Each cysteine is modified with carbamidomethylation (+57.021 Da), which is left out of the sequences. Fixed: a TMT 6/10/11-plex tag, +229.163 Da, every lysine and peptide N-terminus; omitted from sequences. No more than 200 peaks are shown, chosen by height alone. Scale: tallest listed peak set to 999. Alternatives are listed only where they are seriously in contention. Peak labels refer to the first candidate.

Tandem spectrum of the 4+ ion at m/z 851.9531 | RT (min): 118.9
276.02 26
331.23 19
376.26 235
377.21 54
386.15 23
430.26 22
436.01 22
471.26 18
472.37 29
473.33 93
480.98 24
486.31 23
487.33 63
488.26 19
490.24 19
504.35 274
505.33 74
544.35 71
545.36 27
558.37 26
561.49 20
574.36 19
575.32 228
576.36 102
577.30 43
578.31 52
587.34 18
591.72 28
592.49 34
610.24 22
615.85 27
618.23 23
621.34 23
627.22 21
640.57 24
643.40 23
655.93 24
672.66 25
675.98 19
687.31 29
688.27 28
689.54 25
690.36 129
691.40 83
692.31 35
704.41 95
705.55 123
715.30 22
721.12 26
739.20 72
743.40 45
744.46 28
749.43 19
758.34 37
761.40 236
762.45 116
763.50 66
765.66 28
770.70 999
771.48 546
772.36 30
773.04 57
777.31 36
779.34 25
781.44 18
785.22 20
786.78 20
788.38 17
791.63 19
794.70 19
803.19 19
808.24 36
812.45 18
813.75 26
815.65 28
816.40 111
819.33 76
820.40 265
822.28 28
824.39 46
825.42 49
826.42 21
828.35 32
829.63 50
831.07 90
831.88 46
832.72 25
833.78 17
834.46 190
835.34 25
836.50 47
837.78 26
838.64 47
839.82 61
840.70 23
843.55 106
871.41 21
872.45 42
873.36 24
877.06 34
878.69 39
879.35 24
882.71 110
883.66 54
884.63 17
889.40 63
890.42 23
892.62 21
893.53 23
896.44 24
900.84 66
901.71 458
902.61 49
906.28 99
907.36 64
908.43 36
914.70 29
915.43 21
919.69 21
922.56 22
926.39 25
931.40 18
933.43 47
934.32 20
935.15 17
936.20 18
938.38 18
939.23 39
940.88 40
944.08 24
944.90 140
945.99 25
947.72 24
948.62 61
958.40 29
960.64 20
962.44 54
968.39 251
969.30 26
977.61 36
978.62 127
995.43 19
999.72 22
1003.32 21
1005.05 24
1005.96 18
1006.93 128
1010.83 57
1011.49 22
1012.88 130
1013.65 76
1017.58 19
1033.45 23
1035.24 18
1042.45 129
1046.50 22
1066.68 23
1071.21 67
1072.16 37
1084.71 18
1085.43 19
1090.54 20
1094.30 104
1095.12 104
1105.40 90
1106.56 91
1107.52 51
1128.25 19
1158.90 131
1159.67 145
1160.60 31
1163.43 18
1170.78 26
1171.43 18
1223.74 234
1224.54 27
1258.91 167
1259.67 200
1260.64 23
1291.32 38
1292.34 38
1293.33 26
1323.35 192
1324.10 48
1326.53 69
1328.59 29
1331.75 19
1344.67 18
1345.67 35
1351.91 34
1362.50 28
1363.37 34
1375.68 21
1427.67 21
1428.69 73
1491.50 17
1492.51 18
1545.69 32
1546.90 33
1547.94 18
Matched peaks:
ion	m/z
y(1)	376.26
y(2)	504.35
y(3)	575.32
y(4)	704.41
y(5)	761.40
y(6)	889.40
y(12)++	820.40
b(2)	430.26
b(4)	690.36
b(10)++	770.70
b(14)++	1012.88
b(15)++	1094.30
b(16)++	1158.90
b(18)++	1258.91
y(5)-H2O	743.40
y(6)-H2O	871.41
y(16)-H2O++	1159.67
y(1) isotope	377.21
y(2) isotope	505.33
y(3) isotope	576.36
y(5) isotope	762.45
y(6) isotope	890.42
Candidate peptides: {"TVM[Oxidation]IPGPQLKPEEEYEEAQGEAQK": "99%"}
Chemical formula: C141[13C]12H245N32[15N]3O49S; Monoisotopic mass: 3403.7790 Da; Precursor error: +1.3 ppm; Cleavages seen: 13 of 23; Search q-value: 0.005; From protein: Large ribosomal subunit protein mL45 (MRPL45, Q9BRJ2); Residues: 279-302; Species: Homo sapiens; Neutral mass: 3403.783 Da

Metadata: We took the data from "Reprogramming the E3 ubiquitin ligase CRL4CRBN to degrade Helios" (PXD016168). Taxonomy: Homo sapiens. Sample details: run type: fraction series; strain: Jurkat; material: cells; health: T-cell acute lymphoblastic leukemia cell line; time: 4 hours; tmt channels: vehicle (DMSO) x3, ALV1 1 µM, ALV2 1 µM; fraction: 6. Digestion: trypsin. Instrument: Orbitrap Fusion Lumos; fragmentation: CID. Fragment m/z values are accurate only to about 0.5.